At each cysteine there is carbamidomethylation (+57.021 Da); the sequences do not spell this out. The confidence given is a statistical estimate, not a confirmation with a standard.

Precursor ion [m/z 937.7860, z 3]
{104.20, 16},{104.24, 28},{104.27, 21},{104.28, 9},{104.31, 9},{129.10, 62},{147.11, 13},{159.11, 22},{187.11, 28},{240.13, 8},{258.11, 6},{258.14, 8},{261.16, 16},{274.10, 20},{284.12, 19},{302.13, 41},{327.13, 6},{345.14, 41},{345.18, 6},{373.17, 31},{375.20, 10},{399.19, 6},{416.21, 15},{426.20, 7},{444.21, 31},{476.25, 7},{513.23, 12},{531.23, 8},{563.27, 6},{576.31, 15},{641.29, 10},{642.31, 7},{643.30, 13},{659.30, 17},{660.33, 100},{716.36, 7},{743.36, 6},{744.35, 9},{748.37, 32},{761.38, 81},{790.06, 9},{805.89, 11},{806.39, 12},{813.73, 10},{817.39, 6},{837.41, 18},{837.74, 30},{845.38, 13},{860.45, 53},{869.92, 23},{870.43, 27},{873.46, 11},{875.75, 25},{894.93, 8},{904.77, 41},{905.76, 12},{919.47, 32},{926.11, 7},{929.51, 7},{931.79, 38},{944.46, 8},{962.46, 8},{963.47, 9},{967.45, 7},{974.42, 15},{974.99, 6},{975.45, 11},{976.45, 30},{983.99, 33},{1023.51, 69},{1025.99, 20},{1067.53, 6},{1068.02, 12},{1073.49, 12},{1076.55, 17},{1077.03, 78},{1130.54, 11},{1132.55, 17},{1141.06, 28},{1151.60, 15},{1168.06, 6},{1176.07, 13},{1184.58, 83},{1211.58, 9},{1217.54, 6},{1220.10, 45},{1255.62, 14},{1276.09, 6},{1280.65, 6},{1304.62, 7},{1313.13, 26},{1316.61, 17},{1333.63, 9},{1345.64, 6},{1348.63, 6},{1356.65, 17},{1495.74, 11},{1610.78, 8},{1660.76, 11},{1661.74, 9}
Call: VSDAASQWEVKDGSAEKYVTPSTNNK (0.99)
PTMs: none; Theoretical neutral mass: 2810.3359 Da; Protein match: Lamin tail domain-containing protein (DWX27_04505, A0A415A8L3); Species: Bacteroides intestinalis; Stretches of unproven order: G13-A15
Peak assignments:
y1-H2O 129.10
y1 147.11
a2 159.11
b2 187.11
int EK-H2O 240.13
int DAA 258.11
int EK 258.14
y2 261.16
int SDA 274.10
b3-H2O 284.12
b3 302.13
a4 345.18
b4 373.17
y3 375.20
a5 416.21
b5-H2O 426.20
b5 444.21
y4 476.25
b6-H2O 513.23
b6 531.23
y5 563.27
y10++ 576.31
b7-H2O 641.29
y6-H2O 642.31
y6-NH3 643.30
b7 659.30
y6 660.33
y7-H2O 743.36
y7-NH3 744.35
y14++ 748.37
y7 761.38
y15++ 805.89
y15++ isotope 806.39
a8 817.39
y23+++ 837.41
y23+++ isotope 837.74
b8 845.38
y8 860.45
y16++ 869.92
y16++ isotope 870.43
y24+++ 875.75
b17++ 894.93
y25+++ 904.77
y17++ 919.47
precursor-H2O+++ 931.79
b18-H2O++ 967.45
b9 974.42
y18-H2O++ 974.99
b18++ 976.45
y18++ 983.99
y9 1023.51
b19++ 1025.99
b10 1073.49
y19++ 1077.03
y20-NH3++ 1132.55
y20++ 1141.06
y10 1151.60
y21-NH3++ 1176.07
y21++ 1184.58
y22-NH3++ 1211.58
y22++ 1220.10
y23++ 1255.62
b24++ 1276.09
y11 1280.65
y24-NH3++ 1304.62
y24++ 1313.13
b12 1316.61
y25++ 1356.65
y14 1495.74
y15 1610.78
b16 1660.76

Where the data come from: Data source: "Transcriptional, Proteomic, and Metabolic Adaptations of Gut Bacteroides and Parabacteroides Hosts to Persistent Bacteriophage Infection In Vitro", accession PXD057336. Proteolysis was carried out with trypsin. Peptides were fragmented with HCD and the spectra were recorded on Orbitrap Exploris 480.